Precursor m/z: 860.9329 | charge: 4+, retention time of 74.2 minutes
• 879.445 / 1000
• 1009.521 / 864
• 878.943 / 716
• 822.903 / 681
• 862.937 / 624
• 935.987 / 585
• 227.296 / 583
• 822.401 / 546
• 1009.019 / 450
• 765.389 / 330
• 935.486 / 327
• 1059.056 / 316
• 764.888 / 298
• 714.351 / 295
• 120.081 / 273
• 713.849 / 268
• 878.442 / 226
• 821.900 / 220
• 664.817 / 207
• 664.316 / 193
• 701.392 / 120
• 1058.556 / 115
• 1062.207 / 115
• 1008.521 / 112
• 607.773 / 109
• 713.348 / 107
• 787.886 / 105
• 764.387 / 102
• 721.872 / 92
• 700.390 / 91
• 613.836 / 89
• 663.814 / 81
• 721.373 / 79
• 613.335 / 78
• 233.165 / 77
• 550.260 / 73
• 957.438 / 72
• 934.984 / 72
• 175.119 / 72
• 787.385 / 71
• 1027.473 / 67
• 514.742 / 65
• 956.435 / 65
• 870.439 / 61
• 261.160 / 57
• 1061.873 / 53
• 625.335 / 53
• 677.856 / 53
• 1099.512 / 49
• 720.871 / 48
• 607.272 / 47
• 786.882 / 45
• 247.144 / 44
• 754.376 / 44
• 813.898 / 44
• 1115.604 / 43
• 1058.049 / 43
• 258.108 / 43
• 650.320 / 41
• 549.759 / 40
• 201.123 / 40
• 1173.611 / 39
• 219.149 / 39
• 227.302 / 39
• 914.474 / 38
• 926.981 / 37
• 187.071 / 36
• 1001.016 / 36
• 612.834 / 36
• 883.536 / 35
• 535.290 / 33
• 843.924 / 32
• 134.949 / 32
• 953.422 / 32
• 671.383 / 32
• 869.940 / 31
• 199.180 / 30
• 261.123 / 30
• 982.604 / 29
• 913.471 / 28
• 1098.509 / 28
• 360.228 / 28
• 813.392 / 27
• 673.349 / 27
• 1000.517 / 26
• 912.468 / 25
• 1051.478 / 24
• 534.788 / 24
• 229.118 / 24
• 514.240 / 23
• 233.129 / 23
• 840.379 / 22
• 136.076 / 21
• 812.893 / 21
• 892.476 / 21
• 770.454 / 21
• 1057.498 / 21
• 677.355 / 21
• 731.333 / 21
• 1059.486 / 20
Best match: YPPPAVESDAADIVFLIDSSEGVRPDGFAHIR (confidence 90%)
Chemical formula: C155H234N40O49
Monoisotopic mass: 3439.7048 Da
Precursor error: -0.7 ppm
Cleavages seen: 19 of 31
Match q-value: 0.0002
Taxon: Homo sapiens
Order not fixed by the main ion series: Y1-P2, P3-V6, S8-D9, D12-I13, G22-V23, P25-D26, G27-I31
Fragment annotation: 120.081 immonium F; 136.076 immonium Y; 175.119 y1; 233.129 a2; 261.123 b2; 534.788 y9++; 612.834 y11++; 625.335 b6; 677.355 y12++; 700.390 y6; 720.871 y13++; 721.373 y13++ isotope; 721.872 y13++ 2nd isotope; 754.376 b7; 764.387 y14++; 812.893 y15-H2O++; 813.392 y15-NH3++; 813.898 y15-NH3++ isotope; 821.900 y15++; 878.442 y16++; 912.468 y8; 913.471 y8 isotope; 934.984 y17++; 956.435 b9; 957.438 b9 isotope; 1008.521 y18++; 1027.473 b10; 1058.049 y19++; 1098.509 b11

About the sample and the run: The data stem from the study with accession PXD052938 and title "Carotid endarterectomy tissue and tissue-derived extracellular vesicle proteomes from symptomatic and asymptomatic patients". Derived from Homo sapiens. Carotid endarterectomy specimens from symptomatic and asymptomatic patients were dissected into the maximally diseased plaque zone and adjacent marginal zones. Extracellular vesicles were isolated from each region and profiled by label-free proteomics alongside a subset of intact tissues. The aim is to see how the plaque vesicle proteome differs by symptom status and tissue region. Peptides were generated by digestion with trypsin. Spectra from Orbitrap Exploris 480, fragmentation method HCD.